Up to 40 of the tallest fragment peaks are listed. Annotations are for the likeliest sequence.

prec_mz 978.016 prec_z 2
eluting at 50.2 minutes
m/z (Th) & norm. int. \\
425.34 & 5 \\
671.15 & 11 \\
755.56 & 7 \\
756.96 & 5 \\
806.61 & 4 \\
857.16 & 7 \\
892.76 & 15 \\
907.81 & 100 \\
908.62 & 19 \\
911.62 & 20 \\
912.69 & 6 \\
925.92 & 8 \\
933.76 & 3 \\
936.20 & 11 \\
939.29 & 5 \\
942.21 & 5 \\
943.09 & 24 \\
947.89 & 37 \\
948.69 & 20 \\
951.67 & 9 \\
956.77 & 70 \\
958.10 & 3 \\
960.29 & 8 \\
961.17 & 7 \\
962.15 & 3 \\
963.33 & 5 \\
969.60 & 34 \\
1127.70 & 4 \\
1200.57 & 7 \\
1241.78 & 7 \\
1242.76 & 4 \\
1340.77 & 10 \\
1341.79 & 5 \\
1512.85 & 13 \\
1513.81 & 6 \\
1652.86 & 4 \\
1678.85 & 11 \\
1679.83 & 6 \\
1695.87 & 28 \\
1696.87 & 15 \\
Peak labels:
755.56 → y(7)
911.62 → y(8)
1127.70 → y(10)
1241.78 → y(11)
1340.77 → y(12)
671.15 → y(12) 2+
1512.85 → y(14)
756.96 → y(14) 2+
806.61 → y(15) 2+
857.16 → y(16) 2+
892.76 → y(17) 2+
1200.57 → b(11)
1695.87 → b(16)
425.34 → b(4)-H2O
1678.85 → b(16)-NH3
912.69 → y(8) M+1
1242.76 → y(11) M+1
1341.79 → y(12) M+1
1513.81 → y(14) M+1
1679.83 → b(16)-NH3 M+1
1696.87 → b(16) M+1
First choice: [Carbamyl]-QATVGDVNTDRPGLLDLK
Posterior probability: 0.85
PTMs: carbamylation on the N-terminus
Chemical formula: C82H139N25O30
Share of listed intensity explained: 34%
Bond coverage: 10 of 17
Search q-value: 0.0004
From protein: Acyl-CoA-binding protein (Dbi, P31786)
Position in protein: 34-51
Order taken from the database: G5-D6, T9-D10, P12-D16, L17-K18

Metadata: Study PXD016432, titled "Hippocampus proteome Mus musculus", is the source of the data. Source species: Mus musculus. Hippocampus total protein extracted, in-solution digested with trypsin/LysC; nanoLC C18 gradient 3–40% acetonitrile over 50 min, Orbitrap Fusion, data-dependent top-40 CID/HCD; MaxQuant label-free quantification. Cleavage enzyme: trypsin. Mass spectrometer: Orbitrap Fusion ETD. Fragmentation method: CID. Fragments were measured at unit resolution, so match them within 0.5 m/z.